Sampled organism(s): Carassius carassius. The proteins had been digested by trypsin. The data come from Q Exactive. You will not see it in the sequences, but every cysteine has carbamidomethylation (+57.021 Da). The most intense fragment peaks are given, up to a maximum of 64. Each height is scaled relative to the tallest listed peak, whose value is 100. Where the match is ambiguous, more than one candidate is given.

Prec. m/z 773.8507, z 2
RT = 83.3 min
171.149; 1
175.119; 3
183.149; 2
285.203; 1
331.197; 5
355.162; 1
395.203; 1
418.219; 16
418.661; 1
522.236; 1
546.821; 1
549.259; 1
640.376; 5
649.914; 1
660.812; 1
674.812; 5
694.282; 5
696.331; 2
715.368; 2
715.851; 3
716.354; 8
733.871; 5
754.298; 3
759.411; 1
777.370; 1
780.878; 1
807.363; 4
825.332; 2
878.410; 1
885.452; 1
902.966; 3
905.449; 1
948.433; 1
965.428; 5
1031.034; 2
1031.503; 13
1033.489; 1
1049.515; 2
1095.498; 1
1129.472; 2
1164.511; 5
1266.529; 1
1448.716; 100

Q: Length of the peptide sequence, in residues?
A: Peptide length = 12 residues.

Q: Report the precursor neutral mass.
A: The neutral mass is 1545.687 Da, from (m/z − 1.00728) × 2.

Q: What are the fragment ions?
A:
mz,ion
175.12,y1
418.22,y3
777.37,y6
948.43,y8
1095.50,y9
285.20,b2
1129.47,b9
1164.51,y10-H3PO4
660.81,y11-H3PO4 2+
1031.50,b9-H3PO4

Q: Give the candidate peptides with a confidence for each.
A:
- KRS(+79.97)FGNPFDWGR [99%]